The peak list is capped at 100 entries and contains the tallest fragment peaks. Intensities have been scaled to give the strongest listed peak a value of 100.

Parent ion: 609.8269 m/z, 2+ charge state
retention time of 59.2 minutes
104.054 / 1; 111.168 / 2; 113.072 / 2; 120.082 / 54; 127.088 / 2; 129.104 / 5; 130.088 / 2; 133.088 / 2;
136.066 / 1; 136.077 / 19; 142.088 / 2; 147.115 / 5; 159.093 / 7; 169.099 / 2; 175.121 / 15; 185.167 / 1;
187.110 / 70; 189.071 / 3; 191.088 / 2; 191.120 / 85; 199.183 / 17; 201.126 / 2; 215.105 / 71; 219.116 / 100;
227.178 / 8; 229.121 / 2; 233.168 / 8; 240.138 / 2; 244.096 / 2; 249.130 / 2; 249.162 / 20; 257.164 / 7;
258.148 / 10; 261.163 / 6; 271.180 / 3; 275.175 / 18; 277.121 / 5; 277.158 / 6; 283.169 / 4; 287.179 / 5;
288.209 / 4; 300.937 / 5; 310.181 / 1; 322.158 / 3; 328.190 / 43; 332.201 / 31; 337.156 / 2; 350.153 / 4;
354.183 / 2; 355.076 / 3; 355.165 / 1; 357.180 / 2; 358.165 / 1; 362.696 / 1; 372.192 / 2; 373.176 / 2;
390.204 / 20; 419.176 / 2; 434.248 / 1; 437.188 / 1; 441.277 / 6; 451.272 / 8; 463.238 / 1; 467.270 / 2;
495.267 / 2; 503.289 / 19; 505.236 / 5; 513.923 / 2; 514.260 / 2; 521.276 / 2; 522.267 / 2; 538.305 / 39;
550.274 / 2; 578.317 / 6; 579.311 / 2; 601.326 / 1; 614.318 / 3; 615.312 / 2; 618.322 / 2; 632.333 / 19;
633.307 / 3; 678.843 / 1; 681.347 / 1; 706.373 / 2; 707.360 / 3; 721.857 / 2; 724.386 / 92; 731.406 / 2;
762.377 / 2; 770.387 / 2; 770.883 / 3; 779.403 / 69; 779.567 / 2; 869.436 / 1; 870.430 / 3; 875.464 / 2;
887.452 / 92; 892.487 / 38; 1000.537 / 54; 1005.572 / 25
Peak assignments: 219.12 = b2, 724.39 = y5, 887.45 = y6, 191.12 = a2, 120.08 = imm(F), 1000.54 = y7, 538.31 = y4, 332.20 = b3, 249.16 = int. LY-CO, 136.08 = imm(Y), 175.12 = y1, 233.17 = int. FL-CO, 451.27 = y3, 159.09 = imm(W), 277.16 = int. LY, 261.16 = int. FL, 350.15 = int. YW, 288.21 = y2, 707.36 = y5-NH3, 271.18 = y2-NH3, 870.43 = y6-NH3, 322.16 = int. YW-CO, 706.37 = y5-H2O, 467.27 = a4, 419.18 = int. YWS-H2O, 354.18 = y5-NH3 2+, 521.28 = y4-NH3, 495.27 = b4, 550.27 = int. LYWS, 869.44 = y6-H2O, 681.35 = b5, 434.25 = y3-NH3, 437.19 = int. YWS, 463.24 = int. LYW, 362.70 = y5 2+
Ranking:
- AFLYWSYLR [confident]
Modified residues: none; Chemical formula: C62H83N13O13; Monoisotopic mass: 1217.6233 Da; Explained intensity: 55%; Bond coverage: 7 of 8; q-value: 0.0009; Termini: one end was not made by the enzyme; Order not shown by the fragments: A1-F2

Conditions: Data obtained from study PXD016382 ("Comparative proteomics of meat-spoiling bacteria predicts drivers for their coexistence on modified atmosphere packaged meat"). Sample conditions: material: bacterial cells; medium: meat simulation medium; time: exponential growth phase. Cleavage enzyme: trypsin. Instrument: Q Exactive HF-X (fragmentation by HCD).